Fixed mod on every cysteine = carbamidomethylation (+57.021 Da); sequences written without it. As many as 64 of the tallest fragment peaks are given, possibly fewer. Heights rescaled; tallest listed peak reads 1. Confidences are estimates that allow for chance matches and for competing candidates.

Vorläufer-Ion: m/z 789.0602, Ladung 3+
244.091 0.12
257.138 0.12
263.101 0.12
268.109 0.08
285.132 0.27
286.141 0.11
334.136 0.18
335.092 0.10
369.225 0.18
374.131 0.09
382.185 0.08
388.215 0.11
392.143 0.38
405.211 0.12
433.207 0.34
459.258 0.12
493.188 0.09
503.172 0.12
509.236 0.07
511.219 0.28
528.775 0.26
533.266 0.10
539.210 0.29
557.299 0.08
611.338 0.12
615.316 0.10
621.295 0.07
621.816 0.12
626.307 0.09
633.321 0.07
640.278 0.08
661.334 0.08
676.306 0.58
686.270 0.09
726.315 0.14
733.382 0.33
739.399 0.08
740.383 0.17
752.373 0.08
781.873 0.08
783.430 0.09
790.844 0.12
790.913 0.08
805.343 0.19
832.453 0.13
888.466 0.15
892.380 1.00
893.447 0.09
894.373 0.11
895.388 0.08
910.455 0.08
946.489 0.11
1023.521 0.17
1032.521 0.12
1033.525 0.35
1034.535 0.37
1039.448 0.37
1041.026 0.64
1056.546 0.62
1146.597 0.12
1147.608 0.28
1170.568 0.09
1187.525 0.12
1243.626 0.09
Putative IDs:
  FHPSEQLALTASGDQTAHIWR [strong]
Theoretical neutral mass: 2364.1611 Da
Precursor mass error: -1.0 ppm
Bond coverage: 9 of 20
Measured neutral mass: 2364.159 Da
Interpreted peaks: 611.338 = y4, 783.430 = y6, 1170.568 = y10, 621.295 = y11 2+, 1041.026 = y19 2+, 285.132 = b2, 382.185 = b3, 726.315 = b6, 910.455 = b8, 1023.521 = b9, 533.266 = y9-H2O 2+, 1032.521 = y19-NH3 2+, 633.321 = b12-NH3 2+, 661.334 = b13-H2O 2+, 257.138 = a2

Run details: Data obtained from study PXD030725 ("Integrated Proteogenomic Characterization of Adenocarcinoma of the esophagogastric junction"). Derived from Homo sapiens. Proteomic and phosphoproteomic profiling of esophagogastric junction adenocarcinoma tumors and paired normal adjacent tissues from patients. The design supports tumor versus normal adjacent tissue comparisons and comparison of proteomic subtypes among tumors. Recorded for this sample: material: esophagogastric junction tissue. The peptides come from proteins digested with trypsin. MS instrument: autoflex.